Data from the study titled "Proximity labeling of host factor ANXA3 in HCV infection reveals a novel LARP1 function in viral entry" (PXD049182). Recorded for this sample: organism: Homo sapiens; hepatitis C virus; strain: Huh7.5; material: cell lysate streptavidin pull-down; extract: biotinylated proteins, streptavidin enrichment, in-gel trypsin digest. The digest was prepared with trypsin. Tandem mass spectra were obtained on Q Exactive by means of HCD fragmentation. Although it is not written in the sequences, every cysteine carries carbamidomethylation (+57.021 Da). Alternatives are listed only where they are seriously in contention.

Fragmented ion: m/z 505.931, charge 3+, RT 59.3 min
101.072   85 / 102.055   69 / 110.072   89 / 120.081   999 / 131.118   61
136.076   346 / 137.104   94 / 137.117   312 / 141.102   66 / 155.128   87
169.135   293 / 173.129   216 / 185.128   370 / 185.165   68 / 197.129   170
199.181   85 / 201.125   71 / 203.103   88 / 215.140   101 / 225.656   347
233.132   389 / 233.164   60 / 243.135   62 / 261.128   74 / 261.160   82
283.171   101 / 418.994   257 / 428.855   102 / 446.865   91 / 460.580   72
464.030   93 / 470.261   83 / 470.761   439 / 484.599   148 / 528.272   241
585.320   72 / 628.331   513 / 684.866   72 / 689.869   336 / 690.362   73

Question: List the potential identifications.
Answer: M[Oxidation]LSLDFLDDVR[Label:13C(6)15N(4)]R[Label:13C(6)15N(4)] (99%)

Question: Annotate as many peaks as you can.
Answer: 120.081 = imm F, 173.129 = LS-CO internal, 185.128 = y1, 197.129 = b2-CH4SO, 201.125 = LS internal, 225.656 = y3(2+), 233.132 = a2, 233.164 = FL-CO internal, 261.128 = b2, 261.160 = FL internal, 283.171 = y4(2+), 470.761 = y7(2+), 484.599 = prec-CH4SO(3+), 528.272 = y8(2+), 628.331 = y10(2+), 684.866 = y11(2+)

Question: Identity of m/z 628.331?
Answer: The peak at m/z 628.331 comes from y10(2+), that is, the last 10 residues (SLDFLDDVRR), charge 2+.

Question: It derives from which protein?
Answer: Signal peptidase complex catalytic subunit SEC11A (SEC11A, P67812, Homo sapiens), residues 1 to 12.

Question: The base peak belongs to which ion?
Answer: m/z 120.081 corresponds to imm F, i.e. the immonium ion of phenylalanine.